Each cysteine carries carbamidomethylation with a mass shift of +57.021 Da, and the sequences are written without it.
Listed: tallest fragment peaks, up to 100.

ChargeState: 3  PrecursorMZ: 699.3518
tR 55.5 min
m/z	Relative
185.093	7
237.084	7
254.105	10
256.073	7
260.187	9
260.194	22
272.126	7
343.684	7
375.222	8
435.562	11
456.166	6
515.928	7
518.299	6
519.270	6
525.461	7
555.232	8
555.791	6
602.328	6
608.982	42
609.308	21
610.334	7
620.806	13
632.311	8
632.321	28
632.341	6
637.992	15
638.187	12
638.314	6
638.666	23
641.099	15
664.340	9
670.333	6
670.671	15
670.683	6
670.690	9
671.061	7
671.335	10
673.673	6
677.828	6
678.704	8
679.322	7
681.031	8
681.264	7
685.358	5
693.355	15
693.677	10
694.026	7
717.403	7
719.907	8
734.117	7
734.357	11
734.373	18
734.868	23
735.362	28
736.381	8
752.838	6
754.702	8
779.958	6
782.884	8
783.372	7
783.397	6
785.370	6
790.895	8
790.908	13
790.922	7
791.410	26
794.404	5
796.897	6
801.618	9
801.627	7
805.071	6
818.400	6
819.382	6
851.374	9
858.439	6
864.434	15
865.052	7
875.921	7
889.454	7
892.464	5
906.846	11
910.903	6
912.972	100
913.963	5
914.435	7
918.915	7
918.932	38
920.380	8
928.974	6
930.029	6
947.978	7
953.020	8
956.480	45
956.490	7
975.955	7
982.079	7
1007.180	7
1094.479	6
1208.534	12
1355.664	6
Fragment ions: 185.09 = b2+ | 260.19 = y2+ | 272.13 = b3+ | 375.22 = y3+ | 555.79 = y9++ | 608.98 = y15+++ | 637.99 = y16+++ | 677.83 = y11++ | 693.36 = precursor-H2O+++ | 693.68 = precursor-NH3+++ | 734.36 = y12++ | 790.91 = y13++ | 864.43 = y14++ | 912.97 = y15++ | 918.93 = b16++ | 947.98 = y16-NH3++ | 956.48 = y16++
Candidate: SPSPFILDENGNRFFDIK
Estimated probability: 99%
Elemental formula: C96H142N24O29 | Explained intensity: 33% | Cleavages seen: 9 of 17 | Protein match: 1-deoxy-D-xylulose-5-phosphate synthase (NEF87_004248, A0ABY6HWR4) | Position in protein: 486-503 | Neutral mass: 2095.034 Da | Stretches of unproven order: S1-P2, D8-E9, N10-F15, I17-K18

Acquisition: The material is from Candidatus Lokiarchaeum ossiferum. Experimental condition: material: formaldehyde-crosslinked cell lysate; treatment: anti-Lokiactin antibody pull-down; extract: immunoprecipitation, on-bead digest. The proteins underwent trypsin digestion. Measured on timsTOF HT.